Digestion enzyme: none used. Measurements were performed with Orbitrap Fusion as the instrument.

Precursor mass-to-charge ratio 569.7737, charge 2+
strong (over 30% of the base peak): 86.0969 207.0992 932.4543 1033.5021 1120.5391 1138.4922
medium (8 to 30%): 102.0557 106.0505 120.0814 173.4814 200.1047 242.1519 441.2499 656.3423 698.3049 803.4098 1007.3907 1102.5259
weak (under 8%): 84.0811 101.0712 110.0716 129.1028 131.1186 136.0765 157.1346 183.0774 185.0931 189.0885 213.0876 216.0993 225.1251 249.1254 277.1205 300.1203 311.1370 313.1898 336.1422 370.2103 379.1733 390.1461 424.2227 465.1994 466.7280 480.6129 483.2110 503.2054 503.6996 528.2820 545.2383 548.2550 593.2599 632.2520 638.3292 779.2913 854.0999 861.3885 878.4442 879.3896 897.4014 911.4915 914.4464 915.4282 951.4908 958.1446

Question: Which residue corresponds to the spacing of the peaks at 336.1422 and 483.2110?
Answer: It works out to 147.0688, which fits phenylalanine (F) (residue mass 147.0684).

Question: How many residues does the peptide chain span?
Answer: Number of residues: 11.

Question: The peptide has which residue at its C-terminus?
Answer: Serine (S).

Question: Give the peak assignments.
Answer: 932.4543 -> b9, 1033.5021 -> b10, 207.0992 -> y2, 86.0969 -> immonium L/I, 120.0814 -> immonium F, 656.3423 -> b7, 242.1519 -> b2, 803.4098 -> b8, 106.0505 -> y1, 441.2499 -> b5, 200.1047 -> internal QA, 698.3049 -> y6, 102.0557 -> immonium E, 277.1205 -> internal FE, 879.3896 -> y9-H2O, 915.4282 -> b9-NH3, 189.0885 -> y2-H2O, 313.1898 -> b3, 528.2820 -> b6, 216.0993 -> internal SQ, 593.2599 -> y5-H2O, 225.1251 -> b2-NH3, 465.1994 -> y4-H2O, 914.4464 -> b9-H2O, 249.1254 -> internal FE-CO, 101.0712 -> immonium Q, 897.4014 -> y9, 336.1422 -> y3, 483.2110 -> y4, 370.2103 -> b4, 424.2227 -> b5-NH3, 638.3292 -> b7-H2O

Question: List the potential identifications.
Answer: LQAGASQFETS [very strong, 99%]

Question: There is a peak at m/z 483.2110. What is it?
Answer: The signal at m/z 483.2110 corresponds to y4, namely the last 4 residues (FETS), charge 1+.

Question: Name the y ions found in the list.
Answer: y1, y2, y3, y4, y6 and y9.

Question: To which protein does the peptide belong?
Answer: Vesicle-associated membrane protein 2 (VAMP2, P63027), residues 70 to 80; the same sequence is also encoded elsewhere (other genes: 1).

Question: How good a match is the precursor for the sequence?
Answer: The m/z calculates to 569.7724, so the error is +2.3 ppm.